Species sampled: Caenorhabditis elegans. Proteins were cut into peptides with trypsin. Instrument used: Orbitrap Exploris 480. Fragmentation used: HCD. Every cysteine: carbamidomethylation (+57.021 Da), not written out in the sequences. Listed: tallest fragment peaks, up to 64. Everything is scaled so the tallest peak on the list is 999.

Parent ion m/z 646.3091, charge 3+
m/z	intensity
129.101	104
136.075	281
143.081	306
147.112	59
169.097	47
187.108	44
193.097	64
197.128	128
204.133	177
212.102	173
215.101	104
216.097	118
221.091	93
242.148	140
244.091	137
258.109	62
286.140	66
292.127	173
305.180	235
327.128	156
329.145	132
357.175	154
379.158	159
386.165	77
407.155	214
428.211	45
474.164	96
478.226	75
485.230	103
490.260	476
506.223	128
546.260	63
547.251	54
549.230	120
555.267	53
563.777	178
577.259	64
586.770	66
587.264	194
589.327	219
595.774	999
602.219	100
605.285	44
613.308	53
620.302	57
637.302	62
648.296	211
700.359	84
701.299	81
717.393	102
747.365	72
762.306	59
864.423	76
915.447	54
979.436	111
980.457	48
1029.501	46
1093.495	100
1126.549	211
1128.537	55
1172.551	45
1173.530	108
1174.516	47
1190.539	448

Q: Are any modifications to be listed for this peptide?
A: Yes. What should be reported: oxidation on M12.

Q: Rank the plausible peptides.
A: AAVDAGYVPNDM[+15.9949]QVGQTGK
Match confidence: very strong, 99%

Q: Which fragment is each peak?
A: 147.112: y1, 204.133: y2, 305.180: y3, 490.260: y5, 589.327: y6, 864.423: y8, 1093.495: y10, 547.251: y10^2+, 1190.539: y11, 595.774: y11^2+, 143.081: b2, 242.148: b3, 357.175: b4, 428.211: b5, 485.230: b6, 648.296: b7, 747.365: b8, 129.101: y1-18, 187.108: y2-17, 700.359: y7-17, 915.447: y9-64, 1126.549: y11-64, 563.777: y11-64^2+, 586.770: y11-18^2+, 587.264: y11-17^2+, 620.302: a7, 193.097: int(GY-28), 197.128: int(VP), 212.102: int(PN), 215.101: int(VD), 221.091: int(GY), 244.091: int(DAG), 286.140: int(AVD), 292.127: int(AGY), 327.128: int(PND), 407.155: int(DAGY), 474.164: int(PNDM[+15.9949]), 602.219: int(PNDM[+15.9949]Q), 136.075: Imm-Y

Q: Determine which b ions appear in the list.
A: b2, b3, b4, b5, b6, b7 and b8.